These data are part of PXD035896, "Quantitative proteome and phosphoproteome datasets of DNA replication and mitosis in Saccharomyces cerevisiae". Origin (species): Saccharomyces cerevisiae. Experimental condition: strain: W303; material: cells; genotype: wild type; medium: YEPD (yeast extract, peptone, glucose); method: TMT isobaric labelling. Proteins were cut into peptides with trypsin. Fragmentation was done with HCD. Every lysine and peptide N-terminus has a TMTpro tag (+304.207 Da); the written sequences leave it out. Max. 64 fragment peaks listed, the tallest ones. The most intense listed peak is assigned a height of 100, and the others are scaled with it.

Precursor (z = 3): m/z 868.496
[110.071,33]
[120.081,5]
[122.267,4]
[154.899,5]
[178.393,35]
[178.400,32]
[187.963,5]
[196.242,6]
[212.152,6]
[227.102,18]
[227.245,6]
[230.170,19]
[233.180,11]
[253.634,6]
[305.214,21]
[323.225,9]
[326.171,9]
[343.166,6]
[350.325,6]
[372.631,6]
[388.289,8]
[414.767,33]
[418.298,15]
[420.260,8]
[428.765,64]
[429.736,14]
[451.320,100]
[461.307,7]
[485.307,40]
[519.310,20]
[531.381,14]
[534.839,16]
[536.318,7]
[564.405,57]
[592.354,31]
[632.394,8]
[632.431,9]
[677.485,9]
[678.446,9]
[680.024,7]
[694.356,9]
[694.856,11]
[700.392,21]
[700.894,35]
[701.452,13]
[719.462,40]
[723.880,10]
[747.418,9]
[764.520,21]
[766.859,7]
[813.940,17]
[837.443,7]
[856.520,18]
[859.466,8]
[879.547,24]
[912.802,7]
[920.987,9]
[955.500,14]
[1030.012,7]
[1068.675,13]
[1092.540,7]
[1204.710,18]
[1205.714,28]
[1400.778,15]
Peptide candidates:
- LITSHLVDTDPEVDSIIK [very high, 99%]
Modified residues: only the fixed ones
Molecular formula: C104[13C]14H197N23[15N]4O37
Taxon: Saccharomyces cerevisiae
Measured neutral mass: 2602.466 Da
Matched peaks: imm(H) 110.071, internal PE 227.102, intact tag 305.214, internal PEV 326.171, b1 418.298, b5++ 428.765, y1 451.320, b6++ 485.307, b2 531.381, b7++ 534.839, y2 564.405, b8++ 592.354, b3 632.431, y3 677.485, b10++ 700.392, b10++ iso1 700.894, b4-H2O 701.452, b4 719.462, y4 764.520, b5 856.520, y5 879.547, b7 1068.675, y8 1204.710